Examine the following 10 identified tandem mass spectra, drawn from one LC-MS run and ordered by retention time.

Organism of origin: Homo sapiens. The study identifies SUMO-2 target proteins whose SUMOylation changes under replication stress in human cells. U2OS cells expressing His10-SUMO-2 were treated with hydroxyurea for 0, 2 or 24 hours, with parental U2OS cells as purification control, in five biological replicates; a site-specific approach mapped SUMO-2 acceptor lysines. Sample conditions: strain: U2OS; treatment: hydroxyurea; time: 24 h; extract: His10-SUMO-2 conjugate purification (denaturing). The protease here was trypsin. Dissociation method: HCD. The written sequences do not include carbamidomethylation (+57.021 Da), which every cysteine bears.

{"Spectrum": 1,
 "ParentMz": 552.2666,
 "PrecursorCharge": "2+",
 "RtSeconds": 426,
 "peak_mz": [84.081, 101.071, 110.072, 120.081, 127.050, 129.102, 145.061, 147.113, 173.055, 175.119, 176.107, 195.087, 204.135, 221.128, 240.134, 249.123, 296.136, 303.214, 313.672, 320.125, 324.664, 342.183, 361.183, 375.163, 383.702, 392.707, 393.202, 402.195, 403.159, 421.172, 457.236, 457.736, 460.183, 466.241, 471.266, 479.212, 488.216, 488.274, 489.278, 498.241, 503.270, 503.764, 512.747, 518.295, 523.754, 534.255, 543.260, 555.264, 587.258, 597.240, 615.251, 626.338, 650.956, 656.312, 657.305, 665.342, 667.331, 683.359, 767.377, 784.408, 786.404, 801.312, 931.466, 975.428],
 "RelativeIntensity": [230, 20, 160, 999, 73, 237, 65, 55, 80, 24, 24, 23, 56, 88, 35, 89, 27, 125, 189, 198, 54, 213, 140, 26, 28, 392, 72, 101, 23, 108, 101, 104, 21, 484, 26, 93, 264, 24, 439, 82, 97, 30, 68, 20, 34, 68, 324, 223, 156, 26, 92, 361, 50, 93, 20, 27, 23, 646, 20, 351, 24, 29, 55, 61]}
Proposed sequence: GDFTGHGERK
Posterior probability: 99%
Mass error: +2.8 ppm
Annotation:
m/z 147.113: y_1
m/z 303.214: y_2
m/z 489.278: y_4
m/z 626.338: y_5
m/z 313.672: y_5++
m/z 683.359: y_6
m/z 342.183: y_6++
m/z 784.408: y_7
m/z 392.707: y_7++
m/z 931.466: y_8
m/z 466.241: y_8++
m/z 523.754: y_9++
m/z 173.055: b_2
m/z 320.125: b_3
m/z 421.172: b_4
m/z 615.251: b_6
m/z 801.312: b_8
m/z 479.212: b_9++
m/z 129.102: y_1-H2O
m/z 471.266: y_4-H2O
m/z 665.342: y_6-H2O
m/z 767.377: y_7-NH3
m/z 383.702: y_7-H2O++
m/z 457.236: y_8-H2O++
m/z 403.159: b_4-H2O
m/z 460.183: b_5-H2O
m/z 597.240: b_6-H2O
m/z 145.061: a_2
m/z 587.258: a_6
m/z 543.260: precursor-H2O++
m/z 195.087: internal GH
m/z 221.128: internal FT-CO
m/z 249.123: internal FT
m/z 296.136: internal TGH
m/z 84.081: imm. K-NH3
m/z 110.072: imm. H
m/z 120.081: imm. F
m/z 457.736: y_8-H2O++ 13C

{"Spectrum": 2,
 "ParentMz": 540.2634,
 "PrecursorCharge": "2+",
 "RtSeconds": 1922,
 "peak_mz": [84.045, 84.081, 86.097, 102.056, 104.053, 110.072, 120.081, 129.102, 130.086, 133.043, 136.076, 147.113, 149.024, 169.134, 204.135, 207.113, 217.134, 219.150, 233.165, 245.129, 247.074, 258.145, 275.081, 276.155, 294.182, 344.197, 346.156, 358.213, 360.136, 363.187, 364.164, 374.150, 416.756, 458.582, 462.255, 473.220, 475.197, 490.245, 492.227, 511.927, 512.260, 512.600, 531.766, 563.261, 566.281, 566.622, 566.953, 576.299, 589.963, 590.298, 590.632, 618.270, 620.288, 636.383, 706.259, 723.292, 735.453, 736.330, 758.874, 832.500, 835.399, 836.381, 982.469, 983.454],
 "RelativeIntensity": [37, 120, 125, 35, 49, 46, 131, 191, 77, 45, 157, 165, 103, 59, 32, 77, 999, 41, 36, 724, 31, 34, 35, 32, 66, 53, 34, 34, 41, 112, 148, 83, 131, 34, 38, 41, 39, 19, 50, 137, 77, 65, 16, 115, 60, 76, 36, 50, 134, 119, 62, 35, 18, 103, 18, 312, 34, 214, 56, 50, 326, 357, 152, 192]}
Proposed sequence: PFVCNVSEK
Posterior probability: 99%
Mass error: +0.5 ppm
Annotation:
m/z 147.113: y_1
m/z 276.155: y_2
m/z 363.187: y_3
m/z 462.255: y_4
m/z 576.299: y_5
m/z 736.330: y_6
m/z 835.399: y_7
m/z 982.469: y_8
m/z 245.129: b_2
m/z 344.197: b_3
m/z 618.270: b_5
m/z 129.102: y_1-H2O
m/z 130.086: y_1-NH3
m/z 258.145: y_2-H2O
m/z 217.134: a_2
m/z 275.081: internal CN
m/z 374.150: internal VCN
m/z 473.220: internal VCNV
m/z 84.045: imm. E-H2O
m/z 84.081: imm. K-NH3
m/z 102.056: imm. E
m/z 120.081: imm. F
m/z 133.043: imm. C(cam)
Probably co-isolated: PFICAQCGK, charge 2, m/z 540.75; its peaks: y_2 204.135, b_3 358.213, y_3 364.164, y_4 492.227, y_5 563.261, y_6 723.292, y_7 836.381

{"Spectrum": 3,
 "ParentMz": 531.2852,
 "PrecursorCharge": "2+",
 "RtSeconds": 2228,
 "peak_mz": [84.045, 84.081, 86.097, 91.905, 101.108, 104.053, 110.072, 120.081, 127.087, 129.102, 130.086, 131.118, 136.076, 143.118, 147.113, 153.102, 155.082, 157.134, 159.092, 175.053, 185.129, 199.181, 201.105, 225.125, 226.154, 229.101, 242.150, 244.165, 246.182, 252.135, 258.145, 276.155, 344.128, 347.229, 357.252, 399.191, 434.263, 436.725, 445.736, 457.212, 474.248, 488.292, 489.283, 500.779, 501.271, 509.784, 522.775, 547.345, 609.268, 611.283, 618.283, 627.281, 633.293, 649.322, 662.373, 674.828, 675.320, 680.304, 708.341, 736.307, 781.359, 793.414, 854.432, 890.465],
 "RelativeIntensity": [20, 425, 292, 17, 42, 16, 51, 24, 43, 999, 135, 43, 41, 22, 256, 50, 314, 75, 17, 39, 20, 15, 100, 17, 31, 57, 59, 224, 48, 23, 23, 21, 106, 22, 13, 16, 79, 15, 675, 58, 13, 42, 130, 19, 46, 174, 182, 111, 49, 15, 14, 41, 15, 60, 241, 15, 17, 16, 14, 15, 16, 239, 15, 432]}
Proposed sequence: [Carbamyl]-KPMDLSTVK
Posterior probability: 99%
Mass error: -2.7 ppm
Annotation:
m/z 147.113: y_1
m/z 246.182: y_2
m/z 347.229: y_3
m/z 434.263: y_4
m/z 547.345: y_5
m/z 662.373: y_6
m/z 793.414: y_7
m/z 890.465: y_8
m/z 445.736: y_8++
m/z 129.102: y_1-H2O
m/z 130.086: y_1-NH3
m/z 252.135: b_2-NH3
m/z 611.283: b_5-NH3
m/z 522.775: precursor-NH3++
m/z 201.105: internal PM-CO
m/z 229.101: internal PM
m/z 344.128: internal PMD
m/z 457.212: internal PMDL
m/z 84.081: imm. K-NH3
m/z 86.097: imm. L/I
m/z 101.108: imm. K
m/z 104.053: imm. M

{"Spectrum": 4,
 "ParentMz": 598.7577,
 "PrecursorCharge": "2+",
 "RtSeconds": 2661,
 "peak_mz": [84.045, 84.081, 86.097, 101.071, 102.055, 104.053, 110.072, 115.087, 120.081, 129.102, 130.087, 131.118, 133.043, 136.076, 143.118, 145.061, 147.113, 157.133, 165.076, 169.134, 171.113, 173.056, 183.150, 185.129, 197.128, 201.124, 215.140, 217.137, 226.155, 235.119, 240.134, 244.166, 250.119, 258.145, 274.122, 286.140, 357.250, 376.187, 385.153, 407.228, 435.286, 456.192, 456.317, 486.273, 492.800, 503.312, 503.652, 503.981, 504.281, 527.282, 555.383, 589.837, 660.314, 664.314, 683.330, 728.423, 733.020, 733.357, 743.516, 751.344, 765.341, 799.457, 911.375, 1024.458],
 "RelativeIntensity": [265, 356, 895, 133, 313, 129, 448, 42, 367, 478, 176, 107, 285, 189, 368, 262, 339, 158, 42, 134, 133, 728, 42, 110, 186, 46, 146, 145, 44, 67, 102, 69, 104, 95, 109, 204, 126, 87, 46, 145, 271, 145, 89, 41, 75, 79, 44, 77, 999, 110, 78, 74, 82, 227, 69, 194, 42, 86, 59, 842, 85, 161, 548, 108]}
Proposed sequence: [Carbamyl]-ELCSCPPYK
Posterior probability: 99%
Mass error: +0.6 ppm
Annotation:
m/z 147.113: y_1
m/z 407.228: y_3
m/z 504.281: y_4
m/z 664.314: y_5
m/z 751.344: y_6
m/z 911.375: y_7
m/z 456.192: y_7++
m/z 1024.458: y_8
m/z 173.056: b_1
m/z 286.140: b_2
m/z 129.102: y_1-H2O
m/z 130.087: y_1-NH3
m/z 486.273: y_4-H2O
m/z 145.061: a_1
m/z 258.145: a_2
m/z 274.122: internal LC
m/z 84.045: imm. E-H2O
m/z 84.081: imm. K-NH3
m/z 86.097: imm. L/I
m/z 102.055: imm. E
m/z 133.043: imm. C(cam)
m/z 136.076: imm. Y

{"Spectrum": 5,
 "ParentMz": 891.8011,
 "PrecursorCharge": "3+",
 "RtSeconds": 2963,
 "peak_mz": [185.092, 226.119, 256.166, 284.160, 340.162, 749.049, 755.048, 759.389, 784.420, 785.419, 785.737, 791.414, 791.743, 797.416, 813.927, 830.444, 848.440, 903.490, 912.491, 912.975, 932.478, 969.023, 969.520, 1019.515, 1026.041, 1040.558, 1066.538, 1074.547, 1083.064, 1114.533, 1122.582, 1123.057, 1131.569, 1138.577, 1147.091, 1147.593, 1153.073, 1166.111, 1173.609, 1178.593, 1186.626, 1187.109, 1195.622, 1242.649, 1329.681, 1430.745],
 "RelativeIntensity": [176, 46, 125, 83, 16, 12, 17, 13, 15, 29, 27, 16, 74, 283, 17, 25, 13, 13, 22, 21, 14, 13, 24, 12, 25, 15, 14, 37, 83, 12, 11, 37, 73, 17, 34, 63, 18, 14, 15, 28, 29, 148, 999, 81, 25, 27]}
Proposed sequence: [Acetyl]-AAVPQNNLQEQLERHSARTLNNK
Posterior probability: 90%
Mass error: +2.7 ppm
Annotation:
m/z 903.490: y_8
m/z 1040.558: y_9
m/z 848.440: y_14++
m/z 969.023: y_16++
m/z 1026.041: y_17++
m/z 1083.064: y_18++
m/z 1147.091: y_19++
m/z 1195.622: y_20++
m/z 797.416: y_20+++
m/z 185.092: b_2
m/z 284.160: b_3
m/z 1074.547: y_18-NH3++
m/z 1138.577: y_19-NH3++
m/z 1186.626: y_20-H2O++
m/z 1187.109: y_20-NH3++
m/z 256.166: a_3
m/z 226.119: internal PQ
m/z 340.162: internal PQN
m/z 969.520: y_16++ 13C
m/z 1147.593: y_19++ 13C

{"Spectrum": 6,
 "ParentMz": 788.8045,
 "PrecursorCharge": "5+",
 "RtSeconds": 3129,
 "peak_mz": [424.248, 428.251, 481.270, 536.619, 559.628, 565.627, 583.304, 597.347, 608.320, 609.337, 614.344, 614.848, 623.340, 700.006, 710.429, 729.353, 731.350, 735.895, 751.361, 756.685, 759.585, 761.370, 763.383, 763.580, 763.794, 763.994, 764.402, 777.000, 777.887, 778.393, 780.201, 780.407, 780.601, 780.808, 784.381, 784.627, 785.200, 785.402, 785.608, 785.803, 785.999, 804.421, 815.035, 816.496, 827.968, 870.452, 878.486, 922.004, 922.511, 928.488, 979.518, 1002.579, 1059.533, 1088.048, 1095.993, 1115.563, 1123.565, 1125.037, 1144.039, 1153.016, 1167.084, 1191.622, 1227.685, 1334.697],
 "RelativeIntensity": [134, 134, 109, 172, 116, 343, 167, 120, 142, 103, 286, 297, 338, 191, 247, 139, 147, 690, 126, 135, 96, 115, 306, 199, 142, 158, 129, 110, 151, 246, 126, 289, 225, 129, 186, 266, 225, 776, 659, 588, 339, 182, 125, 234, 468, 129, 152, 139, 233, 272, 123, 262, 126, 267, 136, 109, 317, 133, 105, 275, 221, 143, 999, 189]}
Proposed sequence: [Carbamyl]-YRPASSRSALIPQHSAGCDSTPTTKPQWSLELARK
Posterior probability: 90%
Mass error: +1.3 ppm
Annotation:
m/z 816.496: y_7
m/z 1002.579: y_8
m/z 1227.685: y_10
m/z 614.344: y_10++
m/z 827.968: y_14++
m/z 878.486: y_15++
m/z 922.004: y_16++
m/z 979.518: y_17++
m/z 1059.533: y_18++
m/z 1088.048: y_19++
m/z 1123.565: y_20++
m/z 1167.084: y_21++
m/z 778.393: y_21+++
m/z 623.340: b_11++
m/z 735.895: b_13++
m/z 804.421: b_14++
m/z 536.619: b_14+++
m/z 565.627: b_15+++
m/z 608.320: b_17+++
m/z 700.006: b_19+++
m/z 1115.563: b_10-NH3
m/z 785.200: precursor-H2O^5
m/z 785.402: precursor-NH3^5
m/z 428.251: internal PTTK
m/z 614.848: y_10++ 13C
m/z 785.608: precursor-NH3^5 13C
m/z 785.803: precursor-NH3^5 13C2
m/z 785.999: precursor-NH3^5 13C3
m/z 922.511: y_16++ 13C

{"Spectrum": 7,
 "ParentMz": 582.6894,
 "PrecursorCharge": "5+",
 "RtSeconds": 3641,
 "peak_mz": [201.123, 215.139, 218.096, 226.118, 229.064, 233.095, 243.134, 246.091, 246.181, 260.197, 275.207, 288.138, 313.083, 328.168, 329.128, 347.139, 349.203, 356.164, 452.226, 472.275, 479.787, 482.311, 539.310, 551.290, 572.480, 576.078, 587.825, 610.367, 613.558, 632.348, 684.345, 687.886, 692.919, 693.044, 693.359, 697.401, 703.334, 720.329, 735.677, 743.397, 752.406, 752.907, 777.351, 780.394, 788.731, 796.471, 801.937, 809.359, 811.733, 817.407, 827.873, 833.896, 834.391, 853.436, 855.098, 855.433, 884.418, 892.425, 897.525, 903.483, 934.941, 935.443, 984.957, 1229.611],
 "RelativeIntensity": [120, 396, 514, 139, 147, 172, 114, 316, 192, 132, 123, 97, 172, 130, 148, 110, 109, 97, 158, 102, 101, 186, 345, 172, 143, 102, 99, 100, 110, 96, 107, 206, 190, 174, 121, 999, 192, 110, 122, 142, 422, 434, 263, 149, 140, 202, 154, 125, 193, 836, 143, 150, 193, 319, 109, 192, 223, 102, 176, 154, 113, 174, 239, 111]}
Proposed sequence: NMTLSNRCQVFDRFQDTVSQHVVK
Posterior probability: 90%
Mass error: +1.2 ppm
Annotation:
m/z 246.181: y_2
m/z 482.311: y_4
m/z 610.367: y_5
m/z 697.401: y_6
m/z 349.203: y_6++
m/z 796.471: y_7
m/z 897.525: y_8
m/z 853.436: y_14++
m/z 855.098: y_21+++
m/z 246.091: b_2
m/z 347.139: b_3
m/z 817.407: b_7
m/z 229.064: b_2-NH3
m/z 329.128: b_3-H2O
m/z 218.096: a_2
m/z 452.226: internal VSQH
m/z 855.433: y_21+++ 13C

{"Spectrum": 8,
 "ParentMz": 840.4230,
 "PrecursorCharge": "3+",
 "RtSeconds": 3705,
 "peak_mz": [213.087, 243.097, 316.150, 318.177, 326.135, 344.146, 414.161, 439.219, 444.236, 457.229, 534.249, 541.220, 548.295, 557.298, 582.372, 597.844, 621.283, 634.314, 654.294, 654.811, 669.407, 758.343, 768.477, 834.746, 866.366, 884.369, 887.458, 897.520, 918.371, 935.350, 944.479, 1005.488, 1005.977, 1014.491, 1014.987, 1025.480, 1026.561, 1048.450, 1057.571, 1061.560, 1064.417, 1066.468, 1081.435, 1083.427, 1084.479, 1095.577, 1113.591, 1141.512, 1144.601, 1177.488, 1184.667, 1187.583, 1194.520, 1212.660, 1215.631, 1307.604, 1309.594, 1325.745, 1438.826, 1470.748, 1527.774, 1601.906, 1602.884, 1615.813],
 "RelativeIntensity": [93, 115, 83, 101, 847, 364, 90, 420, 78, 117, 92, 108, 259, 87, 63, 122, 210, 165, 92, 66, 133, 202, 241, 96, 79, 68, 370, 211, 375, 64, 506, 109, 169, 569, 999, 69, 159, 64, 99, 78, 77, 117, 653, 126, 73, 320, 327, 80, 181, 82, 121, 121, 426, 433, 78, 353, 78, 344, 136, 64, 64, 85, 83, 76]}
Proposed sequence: VRVINSVEESVLLYCHSSEGNK
Posterior probability: 99%
Mass error: -0.6 ppm
Annotation:
m/z 318.177: y_3
m/z 534.249: y_5
m/z 621.283: y_6
m/z 758.343: y_7
m/z 918.371: y_8
m/z 1081.435: y_9
m/z 541.220: y_9++
m/z 1194.520: y_10
m/z 1307.604: y_11
m/z 582.372: b_5
m/z 669.407: b_6
m/z 768.477: b_7
m/z 897.520: b_8
m/z 1026.561: b_9
m/z 1113.591: b_10
m/z 557.298: b_10++
m/z 1212.660: b_11
m/z 1325.745: b_12
m/z 1438.826: b_13
m/z 1064.417: y_9-NH3
m/z 1177.488: y_10-NH3
m/z 1095.577: b_10-H2O
m/z 548.295: b_10-H2O++
m/z 1184.667: a_11
m/z 834.746: precursor-NH3+++
m/z 316.150: internal SVE

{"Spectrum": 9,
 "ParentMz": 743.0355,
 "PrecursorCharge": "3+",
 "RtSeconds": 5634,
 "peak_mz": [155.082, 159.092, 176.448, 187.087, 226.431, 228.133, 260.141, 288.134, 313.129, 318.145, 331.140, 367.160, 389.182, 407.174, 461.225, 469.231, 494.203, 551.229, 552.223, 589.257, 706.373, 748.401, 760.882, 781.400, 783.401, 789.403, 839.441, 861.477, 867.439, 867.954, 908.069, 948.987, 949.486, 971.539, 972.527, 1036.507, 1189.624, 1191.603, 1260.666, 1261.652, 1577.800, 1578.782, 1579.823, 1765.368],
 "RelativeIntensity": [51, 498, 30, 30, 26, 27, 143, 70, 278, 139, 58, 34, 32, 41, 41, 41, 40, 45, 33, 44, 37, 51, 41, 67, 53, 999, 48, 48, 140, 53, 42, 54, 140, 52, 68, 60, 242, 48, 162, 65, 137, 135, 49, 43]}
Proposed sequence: [Carbamyl]-TWYGVPGYAAEQLENVMKK
Posterior probability: 90%
Mass error: +3.0 ppm
Annotation:
m/z 748.401: y_6
m/z 861.477: y_7
m/z 1189.624: y_10
m/z 1260.666: y_11
m/z 1577.800: y_14
m/z 789.403: y_14++
m/z 867.439: y_16++
m/z 948.987: y_17++
m/z 331.140: b_2
m/z 494.203: b_3
m/z 551.229: b_4
m/z 971.539: y_8-H2O
m/z 972.527: y_8-NH3
m/z 313.129: b_2-H2O
m/z 155.082: internal PG
m/z 260.141: internal MK
m/z 318.145: internal PGY
m/z 389.182: internal PGYA
m/z 407.174: internal WYG
m/z 159.092: imm. W

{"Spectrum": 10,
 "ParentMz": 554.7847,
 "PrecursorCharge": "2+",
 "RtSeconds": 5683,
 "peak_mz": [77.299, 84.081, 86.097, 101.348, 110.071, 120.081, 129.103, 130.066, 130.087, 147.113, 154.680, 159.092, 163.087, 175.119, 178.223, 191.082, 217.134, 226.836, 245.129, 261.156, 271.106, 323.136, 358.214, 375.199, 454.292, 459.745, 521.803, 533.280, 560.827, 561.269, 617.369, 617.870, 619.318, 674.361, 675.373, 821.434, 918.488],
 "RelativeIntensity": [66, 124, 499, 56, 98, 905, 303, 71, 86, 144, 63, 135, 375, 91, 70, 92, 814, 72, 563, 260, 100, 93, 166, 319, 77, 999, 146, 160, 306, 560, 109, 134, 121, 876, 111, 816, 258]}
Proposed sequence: [Carbamyl]-FPFLWNNK
Posterior probability: 99%
Mass error: +4.2 ppm
Annotation:
m/z 147.113: y_1
m/z 261.156: y_2
m/z 375.199: y_3
m/z 674.361: y_5
m/z 821.434: y_6
m/z 918.488: y_7
m/z 459.745: y_7++
m/z 191.082: b_1
m/z 129.103: y_1-H2O
m/z 130.087: y_1-NH3
m/z 163.087: a_1
m/z 217.134: internal PF-CO
m/z 245.129: internal PF
m/z 358.214: internal PFL
m/z 84.081: imm. K-NH3
m/z 86.097: imm. L/I
m/z 120.081: imm. F
m/z 159.092: imm. W